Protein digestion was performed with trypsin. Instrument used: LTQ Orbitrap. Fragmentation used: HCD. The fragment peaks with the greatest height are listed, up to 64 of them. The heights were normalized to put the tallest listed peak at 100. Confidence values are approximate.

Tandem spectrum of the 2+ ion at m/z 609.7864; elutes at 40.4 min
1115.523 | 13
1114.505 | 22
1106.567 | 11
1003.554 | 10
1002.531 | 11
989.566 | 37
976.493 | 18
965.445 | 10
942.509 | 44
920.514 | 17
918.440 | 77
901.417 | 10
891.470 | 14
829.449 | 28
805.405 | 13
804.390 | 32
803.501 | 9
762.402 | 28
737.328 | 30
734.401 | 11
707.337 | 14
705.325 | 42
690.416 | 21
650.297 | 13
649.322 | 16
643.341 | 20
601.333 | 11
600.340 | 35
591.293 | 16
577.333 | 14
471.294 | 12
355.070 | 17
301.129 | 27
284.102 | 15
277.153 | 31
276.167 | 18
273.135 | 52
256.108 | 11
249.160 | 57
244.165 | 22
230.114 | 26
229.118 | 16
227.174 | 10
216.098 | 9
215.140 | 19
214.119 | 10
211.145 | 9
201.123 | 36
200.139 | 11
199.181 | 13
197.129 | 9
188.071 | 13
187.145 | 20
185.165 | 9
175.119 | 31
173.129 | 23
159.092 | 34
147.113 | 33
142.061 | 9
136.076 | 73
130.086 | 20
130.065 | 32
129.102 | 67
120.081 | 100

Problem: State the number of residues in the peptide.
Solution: 9 residues long.

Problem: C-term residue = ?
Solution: Arginine, written R.

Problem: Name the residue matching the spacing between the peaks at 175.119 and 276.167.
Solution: It works out to 101.048, which fits threonine (T) (residue mass 101.048).

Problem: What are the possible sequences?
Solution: NWNVNWETR (prob. 99%)

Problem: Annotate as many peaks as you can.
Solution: 175.119 is y1 | 276.167 is y2 | 591.293 is y4 | 705.325 is y5 | 804.390 is y6 | 918.440 is y7 | 301.129 is b2 | 901.417 is y7-NH3 | 284.102 is b2-NH3 | 273.135 is a2 | 159.092 is imm W
Probable second peptide in the scan: TQADILTLTSR/2 at m/z 609.84, with 230.114 is b2 | 577.333 is y5 | 690.416 is y6 | 803.501 is y7 | 989.566 is y9